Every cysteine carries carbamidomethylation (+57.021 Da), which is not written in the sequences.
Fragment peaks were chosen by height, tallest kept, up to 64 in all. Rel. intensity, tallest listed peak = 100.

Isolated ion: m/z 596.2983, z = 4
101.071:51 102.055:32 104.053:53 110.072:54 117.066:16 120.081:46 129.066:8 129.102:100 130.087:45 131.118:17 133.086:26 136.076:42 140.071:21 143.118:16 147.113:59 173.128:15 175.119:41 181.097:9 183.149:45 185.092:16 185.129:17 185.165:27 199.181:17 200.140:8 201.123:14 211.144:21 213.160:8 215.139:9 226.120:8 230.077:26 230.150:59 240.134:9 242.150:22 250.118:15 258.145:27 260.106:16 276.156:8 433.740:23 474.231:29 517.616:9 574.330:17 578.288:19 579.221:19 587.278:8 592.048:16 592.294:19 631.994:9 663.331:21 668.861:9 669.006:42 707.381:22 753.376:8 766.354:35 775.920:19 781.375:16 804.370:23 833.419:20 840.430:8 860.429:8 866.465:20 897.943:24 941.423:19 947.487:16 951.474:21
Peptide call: QTMQVDEHARPQTTLEQLQ(deam)K
Posterior probability: 80%
Next best: QTMQVDEHARPQ(deam)TTLEQLQK, probability 5%; QTMQVDEHARPQTTLEQ(deam)LQK, probability 5%
Positional isomers that this scan does not fully resolve.
Taxon: Homo sapiens | Precursor neutral mass: 2381.164 Da
Identified fragments (first sequence):
a1	101.071
Imm-E	102.055
Imm-M	104.053
Imm-H	110.072
y1-H2O	129.102
y1-NH3	130.087
y1	147.113
y2-H2O	258.145
y2	276.156
y13+++	517.616
prec-NH3++++	592.048
prec-NH3++++ M+1	592.294
y16+++	631.994
y12++	707.381
y13++	775.920
y14++	840.430
y15++	897.943
y16++	947.487

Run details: The biological source of the sample is Homo sapiens. Digest: trypsin. Which fragmentation method? HCD.